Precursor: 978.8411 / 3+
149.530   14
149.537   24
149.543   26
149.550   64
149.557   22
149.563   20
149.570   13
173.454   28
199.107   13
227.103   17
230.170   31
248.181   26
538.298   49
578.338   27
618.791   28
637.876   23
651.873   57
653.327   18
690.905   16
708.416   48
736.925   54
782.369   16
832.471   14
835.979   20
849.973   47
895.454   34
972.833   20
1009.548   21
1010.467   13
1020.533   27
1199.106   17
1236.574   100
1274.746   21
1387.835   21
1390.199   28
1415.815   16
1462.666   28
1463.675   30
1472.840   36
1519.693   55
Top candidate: [TMT6plex]-VSRPQTGLSFLGPEPEDLEDLYSR (90%)
Modifications: a TMT 6/10/11-plex tag on the N-terminus | Calculated mass: 2933.4974 Da | Share of listed intensity explained: 67% | Backbone bonds with an ion: 9 of 23 | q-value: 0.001 | Protein: 26S proteasome regulatory subunit 6B (PSMC4, P43686) | Location: 20-43 | Neutral mass: 2933.501 Da | Termini: one end was not made by the enzyme | Residues whose order the peaks leave open: V1-S9, P13-E14, P15-D17, L21-R24
What each peak is: 538.298 is y(4); 653.327 is y(5) +D; 782.369 is y(6) +E; 895.454 is y(7) +L; 1236.574 is y(10) +PED; 618.791 is y(10)^2; 1462.666 is y(12) +PE; 1519.693 is y(13) +G; 578.338 is b(9)^2; 651.873 is b(10)^2 +F; 1415.815 is b(11) +L; 708.416 is b(11)^2; 1472.840 is b(12) +G; 736.925 is b(12)^2; 849.973 is b(14)^2 +PE; 1020.533 is b(17)^2 +PED; 1199.106 is b(20)^2 +LED; 1387.835 is a(11); 972.833 is parent-H2O^3; 199.107 is internal PE-CO; 227.103 is internal PE; 230.170 is intact tag; 1463.675 is y(12) 13C

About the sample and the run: Sampled organism(s): Homo sapiens. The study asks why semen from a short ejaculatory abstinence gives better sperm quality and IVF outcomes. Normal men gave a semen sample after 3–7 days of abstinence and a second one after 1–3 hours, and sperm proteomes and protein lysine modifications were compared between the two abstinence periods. Digestion of the proteins employed trypsin. Fragment spectra were generated by HCD and measured on Orbitrap Fusion.